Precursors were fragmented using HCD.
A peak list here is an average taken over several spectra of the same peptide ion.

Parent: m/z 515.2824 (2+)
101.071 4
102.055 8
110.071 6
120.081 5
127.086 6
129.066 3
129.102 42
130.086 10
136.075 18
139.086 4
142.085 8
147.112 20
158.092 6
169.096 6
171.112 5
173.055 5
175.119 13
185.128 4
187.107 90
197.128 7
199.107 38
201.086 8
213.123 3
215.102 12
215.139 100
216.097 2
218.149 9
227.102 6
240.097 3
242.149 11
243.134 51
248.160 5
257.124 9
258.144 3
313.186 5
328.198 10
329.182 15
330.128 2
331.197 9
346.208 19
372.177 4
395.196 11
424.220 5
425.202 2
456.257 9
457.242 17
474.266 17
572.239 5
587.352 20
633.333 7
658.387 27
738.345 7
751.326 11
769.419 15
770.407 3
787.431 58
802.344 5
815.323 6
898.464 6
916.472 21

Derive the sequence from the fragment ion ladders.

With a charge of 2+, the precursor at m/z 515.2824 amounts to 1028.550 Da as a neutral molecule.

y series, reading in from the C-terminus, initial value water plus a proton (19.018):
y1 147.112: +128.094 = K
y2 218.149: +71.037 = A
y3 346.208: +128.059 = Q
y4 474.266: +128.058 = Q
y5 587.352: +113.086 = L/I
y6 658.387: +71.035 = A
y7 787.431: +129.044 = E
y8 916.472: +129.041 = E
From the final y ion to the full peptide (MH+): 113.09 = L/I

b ions, from the N-terminus, starting at a proton (1.007):
b2 243.134: +242.127 = maybe E + L/I, or K + N; order not shown
b3 372.177: +129.043 = E

LEEALQQAK is the matched peptide, and its calculated mass is 1028.550 Da. Note that the steps do not separate L from I.

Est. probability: 99%
Assignments: 215.139 (a2), 787.431 (y7), 243.134 (b2), 129.102 (y1-18), 658.387 (y6), 916.472 (y8), 587.352 (y5), 147.112 (y1), 346.208 (y3), 474.266 (y4), 457.242 (y4-17), 329.182 (y3-17), 769.419 (y7-18), 242.149 (int LQ), 328.198 (y3-18), 130.086 (y1-17), 218.149 (y2), 257.124 (int QQ), 456.257 (y4-18), 102.055 (E immonium), 201.086 (int EA), 898.464 (y8-18), 313.186 (int ALQ), 372.177 (b3), 101.071 (Q immonium), 185.128 (int AL), 770.407 (y7-17), 425.202 (b4-18), 330.128 (int EEA)